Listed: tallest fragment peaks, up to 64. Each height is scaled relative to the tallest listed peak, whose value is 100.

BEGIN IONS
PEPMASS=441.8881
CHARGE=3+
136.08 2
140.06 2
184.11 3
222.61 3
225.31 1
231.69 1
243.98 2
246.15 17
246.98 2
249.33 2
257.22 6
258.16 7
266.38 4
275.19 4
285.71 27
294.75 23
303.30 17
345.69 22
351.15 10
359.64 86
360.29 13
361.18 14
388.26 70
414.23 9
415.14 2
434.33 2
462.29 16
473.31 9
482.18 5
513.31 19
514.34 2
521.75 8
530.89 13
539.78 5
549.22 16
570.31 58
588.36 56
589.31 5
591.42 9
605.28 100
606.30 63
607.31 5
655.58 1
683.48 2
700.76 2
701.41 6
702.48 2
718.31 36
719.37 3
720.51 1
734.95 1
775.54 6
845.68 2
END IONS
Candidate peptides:
  RPGMYIGSTDAR (prob. 99%)
Mods: none | Monoisotopic mass: 1322.6401 Da | Mass error: +1.8 ppm | Matched intensity: 54% | Bonds covered: 6 of 11 | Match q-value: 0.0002 | Species: Bacillus subtilis | Precursor neutral mass: 1322.642 Da | Residues the ladder does not order: R1-Y5, A11-R12
Fragment assignments: {"y2+ +AR": 246.15, "y3+ +D": 361.18, "y4+ +T": 462.29, "y5+ +S": 549.22, "y5++": 275.19, "y7++ +IG": 360.29, "b5+": 605.28, "b5++": 303.30, "b6+ +I": 718.31, "b6++": 359.64, "b7++ +G": 388.26, "b9++ +ST": 482.18, "b10++ +D": 539.78, "b9-H2O++": 473.31, "b10-H2O++": 530.89, "a4+": 414.23, "immonium Y": 136.08}

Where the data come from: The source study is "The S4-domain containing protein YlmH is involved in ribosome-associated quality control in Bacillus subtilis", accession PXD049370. The sample was taken from Bacillus subtilis subsp. subtilis str. 168. Sample conditions: strain: 168; material: cells; medium: LB; extract: anti-FLAG affinity pull-down, in-gel tryptic digest. Proteolysis was carried out with trypsin. Spectrometer: Q Exactive Plus. MS2 resolution: low (0.5 m/z tolerance).